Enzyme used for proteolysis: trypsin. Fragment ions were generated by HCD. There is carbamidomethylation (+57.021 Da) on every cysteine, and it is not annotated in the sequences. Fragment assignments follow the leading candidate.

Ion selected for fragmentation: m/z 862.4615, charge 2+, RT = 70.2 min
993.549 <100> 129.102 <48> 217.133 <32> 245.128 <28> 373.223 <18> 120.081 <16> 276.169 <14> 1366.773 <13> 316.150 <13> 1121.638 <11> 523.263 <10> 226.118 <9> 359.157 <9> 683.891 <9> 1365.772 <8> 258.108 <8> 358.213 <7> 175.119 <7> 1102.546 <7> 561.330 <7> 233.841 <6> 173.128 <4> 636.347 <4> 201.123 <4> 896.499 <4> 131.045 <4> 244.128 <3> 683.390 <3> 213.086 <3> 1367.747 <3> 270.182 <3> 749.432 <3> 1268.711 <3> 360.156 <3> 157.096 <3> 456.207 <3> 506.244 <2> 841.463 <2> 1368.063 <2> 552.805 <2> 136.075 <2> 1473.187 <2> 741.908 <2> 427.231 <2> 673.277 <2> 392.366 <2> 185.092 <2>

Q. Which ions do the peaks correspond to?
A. 175.119 y(1) +R, 523.263 y(4) +FSN, 636.347 y(5) +I, 749.432 y(6) +I, 896.499 y(7) +F, 993.549 y(8) +P, 1121.638 y(9) +K, 561.330 y(9)^2, 1268.711 y(10) +F, 1365.772 y(11) +P, 683.390 y(11)^2, 131.045 b(1) +[Carbamyl]-S, 244.128 b(2) +L, 359.157 b(3) +D, 456.207 b(4) +P, 506.244 y(4)-NH3, 552.805 y(9)-NH3^2, 226.118 b(2)-H2O, 185.092 internal DP-CO, 213.086 internal DP, 217.133 internal PF-CO, 245.128 internal PF, 276.169 internal FK, 358.213 internal PFI, 360.156 internal DPF, 373.223 internal PFK, 120.081 immonium F, 1366.773 y(11) 13C

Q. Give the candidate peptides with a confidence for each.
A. [Carbamyl]-SLDPFKPFIIFSNR
Posterior probability: 99%

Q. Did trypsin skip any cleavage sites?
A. There are none.

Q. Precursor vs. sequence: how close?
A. m/z calculated: 862.4619. Resulting error: -0.5 ppm.

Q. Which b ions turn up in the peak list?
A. b1, b2, b3 and b4.

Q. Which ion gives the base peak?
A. The ion y(8) gives the peak at m/z 993.549; it corresponds to the last 8 residues (PFIIFSNR), charge 1+.